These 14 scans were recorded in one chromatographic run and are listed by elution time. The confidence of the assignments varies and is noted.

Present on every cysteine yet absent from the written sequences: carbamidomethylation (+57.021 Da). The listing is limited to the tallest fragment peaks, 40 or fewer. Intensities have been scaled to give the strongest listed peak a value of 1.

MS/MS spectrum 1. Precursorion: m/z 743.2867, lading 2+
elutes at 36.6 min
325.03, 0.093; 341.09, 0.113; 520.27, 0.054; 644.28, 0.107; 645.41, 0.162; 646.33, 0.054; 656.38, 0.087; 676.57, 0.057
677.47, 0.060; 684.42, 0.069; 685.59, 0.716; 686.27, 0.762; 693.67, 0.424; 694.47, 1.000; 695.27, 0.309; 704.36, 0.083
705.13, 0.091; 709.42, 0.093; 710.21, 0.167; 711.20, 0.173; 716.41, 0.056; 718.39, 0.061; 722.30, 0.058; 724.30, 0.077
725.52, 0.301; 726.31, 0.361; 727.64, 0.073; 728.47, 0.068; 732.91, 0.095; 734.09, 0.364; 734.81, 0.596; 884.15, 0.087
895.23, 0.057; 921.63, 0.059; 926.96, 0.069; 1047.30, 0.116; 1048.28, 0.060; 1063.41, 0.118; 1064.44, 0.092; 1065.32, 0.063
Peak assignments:
- parent-H3PO4++, 694.47
- parent-H2O++, 734.09
- y(11), 1063.41
- b(12)-H3PO4, 1047.30
- y(3), 341.09
- b(4)-H3PO4, 325.03
- y(7), 709.42
- y(11) 13C, 1064.44
- b(12)-H3PO4 13C, 1048.28
- y(9), 895.23
- b(5), 520.27
Best match: S[+79.9663]PGTPAGEGSGS[+79.9663]PPK
Confidence: 0.80
Other candidates: S[+79.9663]PGTPAGEGS[+79.9663]GSPPK (prob. 0.05); anything else (prob. 0.15)
Positional isomers that this scan does not fully resolve.

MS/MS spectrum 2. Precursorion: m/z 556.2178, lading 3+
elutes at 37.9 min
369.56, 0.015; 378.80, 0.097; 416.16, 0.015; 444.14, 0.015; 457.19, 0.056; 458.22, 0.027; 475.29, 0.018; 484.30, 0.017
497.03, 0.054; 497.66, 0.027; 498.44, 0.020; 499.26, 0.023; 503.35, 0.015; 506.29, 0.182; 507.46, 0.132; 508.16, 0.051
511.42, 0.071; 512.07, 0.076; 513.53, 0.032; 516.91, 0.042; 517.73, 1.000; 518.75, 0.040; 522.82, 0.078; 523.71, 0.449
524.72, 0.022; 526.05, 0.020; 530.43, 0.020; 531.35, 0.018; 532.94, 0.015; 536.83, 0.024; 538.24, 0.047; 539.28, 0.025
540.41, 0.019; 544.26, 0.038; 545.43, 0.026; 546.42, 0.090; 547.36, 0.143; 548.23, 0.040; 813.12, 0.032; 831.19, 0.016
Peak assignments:
- parent-H3PO4+++, 523.71
- y(8)++, 378.80
- y(11)-H3PO4++, 536.83
Best match: DEDHCSS[+79.9663]PGGTPISK
Confidence: 0.40
Other candidates: DEDHCSSPGGT[+79.9663]PISK (prob. 0.25); DEDHCS[+79.9663]SPGGTPISK (prob. 0.15); DEDHCSSPGGTPIS[+79.9663]K (prob. 0.10)
Positional isomers that this scan does not fully resolve.

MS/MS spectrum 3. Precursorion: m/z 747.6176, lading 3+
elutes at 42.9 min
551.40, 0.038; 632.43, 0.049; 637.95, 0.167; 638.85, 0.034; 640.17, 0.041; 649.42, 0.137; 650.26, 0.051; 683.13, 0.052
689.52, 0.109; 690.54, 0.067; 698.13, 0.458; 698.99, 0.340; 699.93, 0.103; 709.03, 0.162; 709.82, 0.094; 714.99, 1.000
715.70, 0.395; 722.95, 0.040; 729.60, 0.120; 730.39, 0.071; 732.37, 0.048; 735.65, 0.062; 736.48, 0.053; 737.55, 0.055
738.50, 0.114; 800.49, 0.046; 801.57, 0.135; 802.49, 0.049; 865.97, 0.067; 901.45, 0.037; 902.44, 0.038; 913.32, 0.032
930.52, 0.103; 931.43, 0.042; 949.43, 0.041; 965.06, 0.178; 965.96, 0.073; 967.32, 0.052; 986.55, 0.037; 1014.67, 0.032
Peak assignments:
- parent-H3PO4+++, 714.99
- b(18)-H3PO4++, 965.06
- b(12)++, 637.95
- b(15)++, 801.57
- b(17)++, 930.52
- b(16)++, 865.97
- y(8), 967.32
- y(8)-H2O, 949.43
- y(5), 640.17
- y(16)++, 902.44
Best match: AAQS[+79.9663]PQQHSSGDPTEEES[+79.9663]PV
Confidence: 0.70
Other candidates: AAQSPQQHSS[+79.9663]GDPTEEES[+79.9663]PV (prob. 0.10); AAQSPQQHS[+79.9663]SGDPTEEES[+79.9663]PV (prob. 0.10)
Positional isomers that this scan does not fully resolve.

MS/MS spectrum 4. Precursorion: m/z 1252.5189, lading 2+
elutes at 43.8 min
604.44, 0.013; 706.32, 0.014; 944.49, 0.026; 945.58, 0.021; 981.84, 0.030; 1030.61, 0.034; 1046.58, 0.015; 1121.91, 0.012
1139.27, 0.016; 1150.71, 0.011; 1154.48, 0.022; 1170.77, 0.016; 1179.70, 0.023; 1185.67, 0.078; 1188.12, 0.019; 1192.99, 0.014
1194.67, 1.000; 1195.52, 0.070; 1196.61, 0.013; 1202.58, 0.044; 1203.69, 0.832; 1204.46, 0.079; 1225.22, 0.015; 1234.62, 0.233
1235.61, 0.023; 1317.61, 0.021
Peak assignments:
- parent-H3PO4++, 1203.69
- y(10)-NH3, 1185.67
- y(10), 1202.58
- y(17)++, 1030.61
- y(8), 944.49
- y(11), 1317.61
Best match: EGEEPTVYS[+79.9663]DDEEPKDETARK
Confidence: 0.50
Other candidates: EGEEPT[+79.9663]VYSDDEEPKDETARK (prob. 0.30); EGEEPTVY[+79.9663]SDDEEPKDETARK (prob. 0.10)
Positional isomers that this scan does not fully resolve.

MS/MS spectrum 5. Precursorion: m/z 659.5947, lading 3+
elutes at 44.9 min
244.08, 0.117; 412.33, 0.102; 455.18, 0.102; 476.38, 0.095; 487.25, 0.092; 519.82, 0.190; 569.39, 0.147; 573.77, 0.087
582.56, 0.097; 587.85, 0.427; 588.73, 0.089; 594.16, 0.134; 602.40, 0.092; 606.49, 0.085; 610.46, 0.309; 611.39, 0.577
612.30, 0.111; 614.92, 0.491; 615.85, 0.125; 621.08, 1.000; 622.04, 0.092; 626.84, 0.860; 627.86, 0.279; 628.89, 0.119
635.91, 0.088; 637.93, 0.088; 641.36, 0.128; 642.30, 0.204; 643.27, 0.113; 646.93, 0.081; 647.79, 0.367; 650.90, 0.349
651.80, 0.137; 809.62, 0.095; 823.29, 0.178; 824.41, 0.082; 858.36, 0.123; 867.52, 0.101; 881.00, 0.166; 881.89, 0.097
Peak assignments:
- b(10)++, 621.08
- parent-H3PO4+++, 626.84
- y(14)+++, 587.85
- y(7), 823.29
- y(14)++, 881.00
- y(5), 569.39
- b(14)-H2O++, 858.36
- y(2), 244.08
- y(7)++, 412.33
- y(4)-NH3, 455.18
- b(14)++, 867.52
- y(7) 13C, 824.41
Best match: ESPCRDS[+79.9663]LESS[+79.9663]PVEPK
Confidence: 0.40
Other candidates: ES[+79.9663]PCRDSLESS[+79.9663]PVEPK (prob. 0.35); ESPCRDS[+79.9663]LES[+79.9663]SPVEPK (prob. 0.05); anything else (prob. 0.20)
Positional isomers that this scan does not fully resolve.

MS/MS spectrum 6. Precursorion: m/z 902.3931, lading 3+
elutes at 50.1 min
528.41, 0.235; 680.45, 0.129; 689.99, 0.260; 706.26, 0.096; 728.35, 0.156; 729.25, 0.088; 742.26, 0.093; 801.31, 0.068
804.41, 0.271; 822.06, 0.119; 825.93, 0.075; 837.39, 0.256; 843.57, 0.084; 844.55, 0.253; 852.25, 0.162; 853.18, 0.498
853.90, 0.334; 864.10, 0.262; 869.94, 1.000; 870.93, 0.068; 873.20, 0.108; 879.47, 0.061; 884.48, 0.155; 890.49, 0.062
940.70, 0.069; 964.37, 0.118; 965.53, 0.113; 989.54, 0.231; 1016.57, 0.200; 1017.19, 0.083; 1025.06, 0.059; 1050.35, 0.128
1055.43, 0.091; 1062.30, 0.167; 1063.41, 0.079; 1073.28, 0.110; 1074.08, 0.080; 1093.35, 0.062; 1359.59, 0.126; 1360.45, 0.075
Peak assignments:
- parent-H3PO4+++, 869.94
- b(18)-H3PO4++, 853.90
- y(8), 804.41
- y(14)++, 689.99
- y(11)++, 528.41
- y(19)++, 989.54
- b(8), 728.35
- y(9)-NH3, 884.48
- y(16)++, 822.06
- b(22)++ or y(21)++, 1073.28
- y(11), 1055.43
- b(8) 13C, 729.25
- b(10)-NH3, 879.47
Best match: RSSGTAPAPAS[+79.9663]PS[+79.9663]PPEPGPGGEAESVR
Confidence: 0.90
Formula: C106H171N33O46P2; Precursor mass error: +1.6 ppm; Backbone bonds with an ion: 5 of 26

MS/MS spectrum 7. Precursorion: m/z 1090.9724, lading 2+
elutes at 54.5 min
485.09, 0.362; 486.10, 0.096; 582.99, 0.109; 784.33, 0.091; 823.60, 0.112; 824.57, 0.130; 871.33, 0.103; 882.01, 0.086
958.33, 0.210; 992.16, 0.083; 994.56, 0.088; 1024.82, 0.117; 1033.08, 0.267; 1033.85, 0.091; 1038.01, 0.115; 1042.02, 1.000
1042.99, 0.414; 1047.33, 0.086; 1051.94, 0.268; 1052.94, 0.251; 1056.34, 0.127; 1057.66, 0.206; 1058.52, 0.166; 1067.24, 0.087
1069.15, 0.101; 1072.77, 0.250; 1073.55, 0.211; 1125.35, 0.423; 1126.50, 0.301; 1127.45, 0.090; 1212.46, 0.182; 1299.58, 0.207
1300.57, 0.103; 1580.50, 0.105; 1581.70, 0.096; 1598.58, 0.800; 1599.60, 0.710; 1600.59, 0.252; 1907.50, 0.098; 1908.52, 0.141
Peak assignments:
- parent-H3PO4++, 1042.02
- y(15), 1598.58
- y(15) 13C, 1599.60
- y(10), 1125.35
- b(5)-H3PO4, 485.09
- y(10) 13C, 1126.50
- b(10)-H3PO4, 958.33
- y(12), 1299.58
- y(11), 1212.46
- b(17) 13C, 1908.52
- b(10), 1056.34
- b(5), 582.99
- y(15)-H2O, 1580.50
- b(9)-H3PO4, 871.33
- y(12) 13C, 1300.57
- b(17), 1907.50
- b(5)-H3PO4 13C, 486.10
- y(15)-H2O 13C, 1581.70
- b(8)-H3PO4, 784.33
- b(8), 882.01
Best match: SS[+79.9663]QSLPSDSSPQLQQEQPTG
Confidence: 0.50
Other candidates: S[+79.9663]SQSLPSDSSPQLQQEQPTG (prob. 0.20); SSQS[+79.9663]LPSDSSPQLQQEQPTG (prob. 0.15); anything else (prob. 0.15)
Positional isomers that this scan does not fully resolve.

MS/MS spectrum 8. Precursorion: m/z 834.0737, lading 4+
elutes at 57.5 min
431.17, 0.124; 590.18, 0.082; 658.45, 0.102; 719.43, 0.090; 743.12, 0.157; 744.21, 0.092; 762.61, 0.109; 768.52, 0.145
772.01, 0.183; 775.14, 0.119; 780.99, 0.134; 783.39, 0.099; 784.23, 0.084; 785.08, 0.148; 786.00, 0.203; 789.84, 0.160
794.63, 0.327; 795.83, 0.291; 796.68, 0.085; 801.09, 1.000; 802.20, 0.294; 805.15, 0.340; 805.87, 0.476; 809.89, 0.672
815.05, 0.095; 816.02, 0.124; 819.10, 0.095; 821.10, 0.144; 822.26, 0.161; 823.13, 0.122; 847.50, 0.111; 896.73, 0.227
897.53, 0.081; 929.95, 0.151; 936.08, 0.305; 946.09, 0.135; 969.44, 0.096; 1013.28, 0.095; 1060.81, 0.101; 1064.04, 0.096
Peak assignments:
- parent-H3PO4++++, 809.89
- y(15)++ or y(16)-H3PO4++, 896.73
- b(14)++, 772.01
- b(7), 743.12
- y(16)++, 946.09
- b(4), 431.17
- y(15)-H3PO4++, 847.50
- y(18)++, 1060.81
- y(14)-H3PO4++, 783.39
- b(7) 13C, 744.21
- y(6), 719.43
- y(5), 590.18
Best match: AEETPSQLDQDTQVQDMDEGS[+79.9663]DDEEEGQK
Confidence: 0.80
Other candidates: anything else (prob. 0.20)

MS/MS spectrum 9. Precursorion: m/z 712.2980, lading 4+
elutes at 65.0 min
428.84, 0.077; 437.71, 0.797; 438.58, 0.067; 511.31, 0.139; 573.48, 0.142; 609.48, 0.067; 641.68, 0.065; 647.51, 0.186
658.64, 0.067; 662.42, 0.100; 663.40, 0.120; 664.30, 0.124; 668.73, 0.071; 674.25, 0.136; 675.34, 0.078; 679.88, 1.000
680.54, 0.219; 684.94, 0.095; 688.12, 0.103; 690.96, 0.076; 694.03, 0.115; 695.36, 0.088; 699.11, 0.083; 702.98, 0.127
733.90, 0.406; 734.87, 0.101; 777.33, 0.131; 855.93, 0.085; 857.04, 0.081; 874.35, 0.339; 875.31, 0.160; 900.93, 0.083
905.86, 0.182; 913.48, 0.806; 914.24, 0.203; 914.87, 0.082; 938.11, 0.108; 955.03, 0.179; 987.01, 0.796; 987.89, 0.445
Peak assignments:
- b(17)++, 913.48
- y(8)++, 437.71
- b(18)++, 987.01
- b(14)++, 733.90
- y(8), 874.35
- y(8) 13C, 875.31
- y(9)++, 511.31
- y(7), 777.33
- b(18)-H3PO4++, 938.11
- parent-H3PO4++++, 688.12
- y(6), 662.42
- b(14)-H3PO4++, 684.94
- b(16)++, 855.93
- y(12)++, 690.96
Best match: M[+15.9949]GQAGS[+79.9663]TISNSHAQPFDFPDDSQNAK
Confidence: 0.30
Other candidates: M[+15.9949]GQAGSTISNS[+79.9663]HAQPFDFPDDSQNAK (prob. 0.25); M[+15.9949]GQAGSTIS[+79.9663]NSHAQPFDFPDDSQNAK (prob. 0.20); M[+15.9949]GQAGST[+79.9663]ISNSHAQPFDFPDDSQNAK (prob. 0.15)
Positional isomers that this scan does not fully resolve.

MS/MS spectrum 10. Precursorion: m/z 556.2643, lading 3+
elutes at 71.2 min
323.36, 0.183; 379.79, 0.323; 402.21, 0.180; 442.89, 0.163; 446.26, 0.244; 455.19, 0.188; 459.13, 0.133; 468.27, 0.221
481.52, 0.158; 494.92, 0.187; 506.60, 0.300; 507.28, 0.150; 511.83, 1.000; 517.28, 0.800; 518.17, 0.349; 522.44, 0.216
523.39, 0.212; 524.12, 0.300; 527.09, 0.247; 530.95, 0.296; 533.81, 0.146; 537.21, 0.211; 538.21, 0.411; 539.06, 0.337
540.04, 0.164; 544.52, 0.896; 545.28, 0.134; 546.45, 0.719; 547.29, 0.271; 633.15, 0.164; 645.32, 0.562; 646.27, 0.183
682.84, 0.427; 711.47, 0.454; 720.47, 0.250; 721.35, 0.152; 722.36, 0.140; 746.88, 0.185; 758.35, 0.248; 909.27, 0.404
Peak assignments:
- b(9)++, 511.83
- y(4), 517.28
- y(5), 645.32
- b(12)++, 682.84
- b(8), 909.27
- y(4) 13C, 518.17
- y(6)++, 379.79
- y(12)++, 720.47
- y(6), 758.35
- b(10)-H3PO4++, 527.09
- b(8)-H2O++, 446.26
- a(5), 537.21
- b(8)++, 455.19
- y(8)++, 494.92
- b(13)++, 746.88
- y(5)++, 323.36
- y(5) 13C, 646.27
- y(3), 402.21
- b(11)++, 633.15
Best match: NLGS[+79.9663]INTELQDVQR
Confidence: 0.95
Formula: C65H112N21O28P; Precursor mass error: -0.8 ppm; Backbone bonds with an ion: 8 of 13

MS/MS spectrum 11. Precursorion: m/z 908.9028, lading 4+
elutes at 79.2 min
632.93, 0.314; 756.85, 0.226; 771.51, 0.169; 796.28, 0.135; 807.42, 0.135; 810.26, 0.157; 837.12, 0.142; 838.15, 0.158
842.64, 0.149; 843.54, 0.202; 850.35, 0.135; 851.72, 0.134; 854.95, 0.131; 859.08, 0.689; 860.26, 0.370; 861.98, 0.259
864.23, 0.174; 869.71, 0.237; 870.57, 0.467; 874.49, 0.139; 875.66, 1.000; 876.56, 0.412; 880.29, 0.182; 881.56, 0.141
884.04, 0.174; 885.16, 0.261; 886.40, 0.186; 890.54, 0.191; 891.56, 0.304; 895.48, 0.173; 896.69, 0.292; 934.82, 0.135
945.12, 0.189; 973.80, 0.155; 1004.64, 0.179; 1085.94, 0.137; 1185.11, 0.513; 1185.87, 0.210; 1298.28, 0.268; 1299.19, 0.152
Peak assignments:
- b(7), 859.08
- b(21)++, 1185.11
- b(7) 13C, 860.26
- y(13)++, 632.93
- b(23)++, 1298.28
- b(13)++, 756.85
- y(8), 771.51
- y(9), 842.64
- b(8)-H3PO4, 874.49
- b(19)++, 1085.94
Best match: RHS[+79.9663]SSGS[+79.9663]LAWAPDDEVEADVVPEPVAGAQPAAEK
Confidence: 0.15
Other candidates: RHSS[+79.9663]SGS[+79.9663]LAWAPDDEVEADVVPEPVAGAQPAAEK (prob. 0.15); RHSSS[+79.9663]GS[+79.9663]LAWAPDDEVEADVVPEPVAGAQPAAEK (prob. 0.15); RHS[+79.9663]SS[+79.9663]GSLAWAPDDEVEADVVPEPVAGAQPAAEK (prob. 0.15); anything else (prob. 0.40)
Positional isomers that this scan does not fully resolve.

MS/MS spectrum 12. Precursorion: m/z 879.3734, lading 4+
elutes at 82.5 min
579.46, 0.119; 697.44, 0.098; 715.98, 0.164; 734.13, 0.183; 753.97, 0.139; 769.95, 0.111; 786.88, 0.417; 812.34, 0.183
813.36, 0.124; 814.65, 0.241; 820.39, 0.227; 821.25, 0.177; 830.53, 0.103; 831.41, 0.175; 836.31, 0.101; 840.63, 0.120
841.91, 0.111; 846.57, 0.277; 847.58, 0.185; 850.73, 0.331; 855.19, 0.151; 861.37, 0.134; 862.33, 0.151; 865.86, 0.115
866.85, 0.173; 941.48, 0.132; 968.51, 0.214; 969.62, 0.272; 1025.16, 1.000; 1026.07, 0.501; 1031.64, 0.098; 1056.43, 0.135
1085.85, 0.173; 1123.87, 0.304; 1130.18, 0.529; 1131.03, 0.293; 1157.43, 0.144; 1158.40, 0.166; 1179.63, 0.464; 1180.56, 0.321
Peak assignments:
- b(18)++, 1025.16
- b(20)++, 1130.18
- b(21)++, 1179.63
- b(21)+++, 786.88
- b(29)+++, 1123.87
- b(17)++, 968.51
- y(6), 812.34
- y(12)++, 734.13
- parent-H3PO4++++, 855.19
- y(9), 1157.43
- y(8), 1056.43
- y(7), 941.48
- y(6) 13C, 813.36
- y(9)++, 579.46
- b(14)++, 769.95
- y(5), 697.44
Best match: HSAESSTSEDNS[+79.9663]PEHPYLPLVTDEDSWYNK
Confidence: 0.70
Other candidates: HS[+79.9663]AESSTSEDNSPEHPYLPLVTDEDSWYNK (prob. 0.05); HSAESS[+79.9663]TSEDNSPEHPYLPLVTDEDSWYNK (prob. 0.05); HSAES[+79.9663]STSEDNSPEHPYLPLVTDEDSWYNK (prob. 0.05)
Positional isomers that this scan does not fully resolve.

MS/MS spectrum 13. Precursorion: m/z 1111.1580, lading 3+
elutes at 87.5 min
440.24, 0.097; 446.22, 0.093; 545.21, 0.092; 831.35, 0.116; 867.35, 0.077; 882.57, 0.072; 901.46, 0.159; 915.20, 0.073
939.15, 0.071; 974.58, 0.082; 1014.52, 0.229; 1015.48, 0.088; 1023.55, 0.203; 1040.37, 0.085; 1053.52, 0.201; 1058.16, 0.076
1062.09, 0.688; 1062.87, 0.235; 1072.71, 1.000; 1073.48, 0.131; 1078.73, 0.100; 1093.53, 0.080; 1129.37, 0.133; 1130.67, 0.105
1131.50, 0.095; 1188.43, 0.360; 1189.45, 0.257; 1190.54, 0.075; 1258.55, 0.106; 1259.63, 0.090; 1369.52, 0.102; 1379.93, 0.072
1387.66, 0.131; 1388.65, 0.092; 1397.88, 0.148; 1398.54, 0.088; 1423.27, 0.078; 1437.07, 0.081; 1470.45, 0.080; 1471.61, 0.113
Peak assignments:
- b(18)++, 1072.71
- y(10), 1188.43
- y(10) 13C, 1189.45
- b(18)-H3PO4++, 1023.55
- y(24)++, 1397.88
- b(24)-H3PO4++, 1387.66
- y(7), 831.35
- b(13)-NH3, 1471.61
- y(11), 1369.52
- parent-H3PO4+++, 1078.73
- b(4)-H3PO4, 440.24
- b(24)++, 1437.07
- y(12), 1470.45
- b(25)-H3PO4++, 1423.27
- b(15)++, 867.35
- b(16)-H3PO4++, 882.57
- b(23)++, 1379.93
Best match: KLES[+79.9663]PPPSTNPFLEDETT[+79.9663]PEMEELALEK
Confidence: 0.55
Other candidates: KLES[+79.9663]PPPSTNPFLEDET[+79.9663]TPEMEELALEK (prob. 0.10); KLESPPPS[+79.9663]TNPFLEDETT[+79.9663]PEMEELALEK (prob. 0.10); KLES[+79.9663]PPPS[+79.9663]TNPFLEDETTPEMEELALEK (prob. 0.05); anything else (prob. 0.20)
Positional isomers that this scan does not fully resolve.

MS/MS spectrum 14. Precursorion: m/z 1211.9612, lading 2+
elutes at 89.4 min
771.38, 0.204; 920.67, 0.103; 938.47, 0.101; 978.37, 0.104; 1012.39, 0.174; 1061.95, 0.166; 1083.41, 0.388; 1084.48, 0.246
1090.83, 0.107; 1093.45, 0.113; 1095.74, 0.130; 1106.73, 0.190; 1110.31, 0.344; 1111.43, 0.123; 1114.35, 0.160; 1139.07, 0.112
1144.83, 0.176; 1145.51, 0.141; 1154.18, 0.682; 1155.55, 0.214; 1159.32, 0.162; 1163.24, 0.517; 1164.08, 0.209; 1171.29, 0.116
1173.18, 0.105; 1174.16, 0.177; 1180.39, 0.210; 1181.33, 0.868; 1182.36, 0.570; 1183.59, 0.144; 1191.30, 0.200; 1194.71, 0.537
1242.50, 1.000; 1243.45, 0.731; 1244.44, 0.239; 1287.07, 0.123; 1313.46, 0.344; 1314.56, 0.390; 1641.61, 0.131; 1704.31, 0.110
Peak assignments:
- y(11), 1242.50
- b(11), 1181.33
- y(11) 13C, 1243.45
- b(11) 13C, 1182.36
- parent-H3PO4++, 1163.24
- b(11)-H3PO4, 1083.41
- b(10), 1110.31
- y(12), 1313.46
- b(11)-H3PO4 13C, 1084.48
- b(12)-H3PO4, 1180.39
- b(10)-H3PO4, 1012.39
- y(10), 1145.51
- b(15), 1641.61
- b(10) 13C, 1111.43
- b(10)-NH3, 1093.45
- y(9), 978.37
Best match: EPAEGNES[+79.9663]SEAPS[+79.9663]PVNAMNSFV
Confidence: 0.40
Other candidates: EPAEGNESS[+79.9663]EAPS[+79.9663]PVNAMNSFV (prob. 0.20); anything else (prob. 0.40)
Positional isomers that this scan does not fully resolve.

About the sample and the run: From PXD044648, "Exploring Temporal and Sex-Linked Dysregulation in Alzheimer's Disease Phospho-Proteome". The sample comes from Mus musculus. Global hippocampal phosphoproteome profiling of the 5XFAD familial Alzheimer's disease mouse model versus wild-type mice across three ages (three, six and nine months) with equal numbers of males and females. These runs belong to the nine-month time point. Experimental condition: material: hippocampus; time: 9 months of age; extract: TiO2-enriched phosphopeptides. Proteolytic enzyme: trypsin. Mass spectrometer: LTQ Orbitrap Elite. Fragmentation method: CID. Fragment masses are of low resolution, good to about 0.5 m/z.